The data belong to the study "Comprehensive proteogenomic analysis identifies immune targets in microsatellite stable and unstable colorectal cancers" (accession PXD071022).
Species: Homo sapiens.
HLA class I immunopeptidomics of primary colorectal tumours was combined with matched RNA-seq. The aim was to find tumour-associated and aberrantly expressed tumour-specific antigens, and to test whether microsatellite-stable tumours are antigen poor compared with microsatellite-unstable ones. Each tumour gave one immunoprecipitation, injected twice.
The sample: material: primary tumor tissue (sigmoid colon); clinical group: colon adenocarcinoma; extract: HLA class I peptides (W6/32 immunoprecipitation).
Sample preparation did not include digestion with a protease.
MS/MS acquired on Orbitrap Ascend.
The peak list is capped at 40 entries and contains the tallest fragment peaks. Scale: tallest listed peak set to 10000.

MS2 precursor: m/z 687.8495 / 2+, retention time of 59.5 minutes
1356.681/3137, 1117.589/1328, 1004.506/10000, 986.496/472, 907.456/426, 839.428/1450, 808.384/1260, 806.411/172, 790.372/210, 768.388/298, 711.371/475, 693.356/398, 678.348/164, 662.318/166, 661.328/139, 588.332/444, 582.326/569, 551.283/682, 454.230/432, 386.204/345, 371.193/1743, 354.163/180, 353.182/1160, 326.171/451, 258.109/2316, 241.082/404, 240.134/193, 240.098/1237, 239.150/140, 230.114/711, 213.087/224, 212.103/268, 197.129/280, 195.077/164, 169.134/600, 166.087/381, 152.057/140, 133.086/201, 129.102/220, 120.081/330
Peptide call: QEIPVEQKEGAF
Reliability: 0.99
PTMs: none
Calculated monoisotopic mass: 1373.6827 Da
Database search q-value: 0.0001
Protein: Nucleolar RNA helicase 2 (DDX21, Q9NR30)
Species: Homo sapiens
Neutral mass: 1373.684 Da
Order not fixed by the main ion series: Q1-E2, E6-Q7, K8-A11
Assigned peaks:
166.087,y1
551.283,y5
808.384,y7
907.456,y8
454.230,y8++
1004.506,y9
1117.589,y10
258.109,b2
371.193,b3
661.328,y6-H2O
662.318,y6-NH3
790.372,y7-H2O
986.496,y9-H2O
240.098,b2-H2O
241.082,b2-NH3
353.182,b3-H2O
354.163,b3-NH3
678.348,b6-H2O
806.411,b7-H2O
230.114,a2
169.134,internal-PV-CO
197.129,internal-PV
326.171,internal-PVE
386.204,internal-EQK
582.326,internal-PVEQK
711.371,internal-PVEQKE
120.081,imm. F